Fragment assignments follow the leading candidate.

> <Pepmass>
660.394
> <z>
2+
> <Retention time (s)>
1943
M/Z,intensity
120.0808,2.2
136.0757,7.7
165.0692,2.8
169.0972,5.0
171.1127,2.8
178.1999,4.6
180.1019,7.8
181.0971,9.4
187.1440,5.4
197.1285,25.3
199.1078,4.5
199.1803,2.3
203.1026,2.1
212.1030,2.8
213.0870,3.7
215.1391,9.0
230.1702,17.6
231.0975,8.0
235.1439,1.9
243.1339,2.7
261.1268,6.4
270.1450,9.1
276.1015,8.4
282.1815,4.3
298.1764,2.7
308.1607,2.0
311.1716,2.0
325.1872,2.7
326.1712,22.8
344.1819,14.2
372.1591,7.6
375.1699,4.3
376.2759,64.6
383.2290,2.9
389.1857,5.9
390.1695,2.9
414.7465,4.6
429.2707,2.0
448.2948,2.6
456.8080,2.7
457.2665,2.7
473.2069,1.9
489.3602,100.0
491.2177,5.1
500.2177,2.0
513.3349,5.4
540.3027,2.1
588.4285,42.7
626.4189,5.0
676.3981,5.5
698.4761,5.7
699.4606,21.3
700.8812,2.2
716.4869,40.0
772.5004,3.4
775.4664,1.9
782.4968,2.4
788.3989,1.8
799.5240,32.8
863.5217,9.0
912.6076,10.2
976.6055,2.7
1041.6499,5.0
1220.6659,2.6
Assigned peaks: y1 (376.2759), y2 (489.3602), y3 (588.4285), y4 (716.4869), y5 (863.5217), y6 (976.6055), b2 (215.1391), b3 (344.1819), b4 (457.2665), y4-18 (698.4761), y4-17 (699.4606), y5-64 (799.5240), y6-64 (912.6076), y7-64 (1041.6499), b2-18 (197.1285), b3-18 (326.1712), b5-64 (540.3027), a2 (187.1440), a4 (429.2707), int TE-28 (203.1026), int TE-18 (213.0870), int TE (231.0975), int EL (243.1339), int LM[Oxidation] (261.1268), int M[Oxidation]Q (276.1015), int ELM[Oxidation]-18 (372.1591), int M[Oxidation]QV (375.1699), int LM[Oxidation]Q (389.1857), int ELM[Oxidation] (390.1695), int TELM[Oxidation] (491.2177), tag ion (230.1702)
Plausible peptides:
1. ITELM[Oxidation]QVLK[TMT6plex] (prob. 0.99)
Mods: oxidation on M5 and a TMT 6/10/11-plex tag on K9
Theoretical neutral mass: 1318.7733 Da
Bonds covered: 7 of 8
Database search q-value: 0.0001
Observed mass: 1318.773 Da

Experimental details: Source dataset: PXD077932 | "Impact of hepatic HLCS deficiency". The sample material stems from Mus musculus. The proteins had been digested by trypsin. Fragmentation was carried out by HCD, with Orbitrap Fusion Lumos as the instrument.